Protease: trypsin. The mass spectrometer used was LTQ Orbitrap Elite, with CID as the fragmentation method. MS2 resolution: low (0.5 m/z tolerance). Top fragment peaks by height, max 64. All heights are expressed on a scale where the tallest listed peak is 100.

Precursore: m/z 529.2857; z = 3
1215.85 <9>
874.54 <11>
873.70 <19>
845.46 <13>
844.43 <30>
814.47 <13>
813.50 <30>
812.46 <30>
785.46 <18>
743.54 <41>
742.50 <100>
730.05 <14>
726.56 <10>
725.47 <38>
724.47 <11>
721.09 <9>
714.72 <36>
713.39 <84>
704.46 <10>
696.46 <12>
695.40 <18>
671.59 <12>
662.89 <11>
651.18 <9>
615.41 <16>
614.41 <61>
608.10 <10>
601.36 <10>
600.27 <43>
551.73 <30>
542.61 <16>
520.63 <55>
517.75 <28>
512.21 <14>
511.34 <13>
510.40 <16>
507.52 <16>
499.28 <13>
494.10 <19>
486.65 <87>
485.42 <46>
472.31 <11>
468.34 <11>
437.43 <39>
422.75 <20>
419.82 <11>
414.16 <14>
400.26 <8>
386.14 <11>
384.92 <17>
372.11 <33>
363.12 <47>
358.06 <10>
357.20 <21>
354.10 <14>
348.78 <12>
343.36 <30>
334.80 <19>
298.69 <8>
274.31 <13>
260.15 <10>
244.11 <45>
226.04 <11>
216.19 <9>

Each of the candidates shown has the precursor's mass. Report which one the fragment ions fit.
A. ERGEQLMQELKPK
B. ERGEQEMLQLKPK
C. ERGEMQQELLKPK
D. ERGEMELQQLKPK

Candidate A. Number of matched b and y ions: 20 for A, 12 for B, 9 for C and 11 for D.

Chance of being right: 99%
Peak annotations: 244.11 (y2), 485.42 (y4), 614.41 (y5), 742.50 (y6), 437.43 (y7^2), 494.10 (y8^2), 651.18 (y11^2), 472.31 (b4), 600.27 (b5), 713.39 (b6), 357.20 (b6^2), 844.43 (b7), 422.75 (b7^2), 608.10 (b10^2), 468.34 (y4-NH3), 724.47 (y6-H2O), 695.40 (b6-H2O), 662.89 (b11-H2O^2), 372.11 (y6^2 or y3), 486.65 (b8^2 or y12^3), 601.36 (b5 M+1), 615.41 (y5 M+1), 743.54 (y6 M+1), 845.46 (b7 M+1)